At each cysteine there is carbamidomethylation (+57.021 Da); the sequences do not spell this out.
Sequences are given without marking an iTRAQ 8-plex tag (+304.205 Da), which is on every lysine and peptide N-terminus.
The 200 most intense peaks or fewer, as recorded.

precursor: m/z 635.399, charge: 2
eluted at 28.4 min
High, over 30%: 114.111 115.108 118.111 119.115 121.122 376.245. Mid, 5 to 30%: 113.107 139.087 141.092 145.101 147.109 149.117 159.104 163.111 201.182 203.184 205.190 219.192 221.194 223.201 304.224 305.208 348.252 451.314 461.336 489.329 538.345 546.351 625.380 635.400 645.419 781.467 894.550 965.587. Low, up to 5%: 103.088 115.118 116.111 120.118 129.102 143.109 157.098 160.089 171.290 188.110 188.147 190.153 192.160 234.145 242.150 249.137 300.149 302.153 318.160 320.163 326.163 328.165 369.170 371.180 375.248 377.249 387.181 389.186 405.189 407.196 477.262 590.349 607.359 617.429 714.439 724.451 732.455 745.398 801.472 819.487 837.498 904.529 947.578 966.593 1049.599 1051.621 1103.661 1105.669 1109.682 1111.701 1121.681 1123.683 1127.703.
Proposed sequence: ALGVSSK
Confidence in the match: firm
Modifications: only the fixed ones | Theoretical neutral mass: 1268.7914 Da | Protein match: Cytoskeleton-associated protein 5 (CKAP5, A0A8C2S3Q1) | Organism: Capra hircus | Residues whose order the peaks leave open: none
Ions assigned: [(113.107, "reporter"), (114.111, "reporter"), (115.108, "reporter"), (115.118, "reporter"), (116.111, "reporter"), (118.111, "reporter"), (119.115, "reporter"), (120.118, "reporter"), (121.122, "reporter"), (305.208, "cleaved tag"), (348.252, "a1"), (376.245, "b1"), (377.249, "b1 M+1"), (451.314, "y1"), (461.336, "a2"), (489.329, "b2"), (538.345, "y2"), (546.351, "b3"), (607.359, "y3-18"), (617.429, "a4"), (625.380, "y3"), (635.400, "parent(2+)"), (645.419, "b4"), (714.439, "b5-18"), (724.451, "y4"), (732.455, "b5"), (781.467, "y5"), (801.472, "b6-18"), (819.487, "b6"), (894.550, "y6")]

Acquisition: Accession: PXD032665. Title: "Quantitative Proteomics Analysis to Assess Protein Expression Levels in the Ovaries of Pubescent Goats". The sample material stems from Capra hircus. Recorded for this sample: strain: Anhui white goat; material: ovary; itraq mix: prepubertal and pubertal ovaries. The peptides result from digestion with trypsin. MS/MS acquired on Q Exactive HF.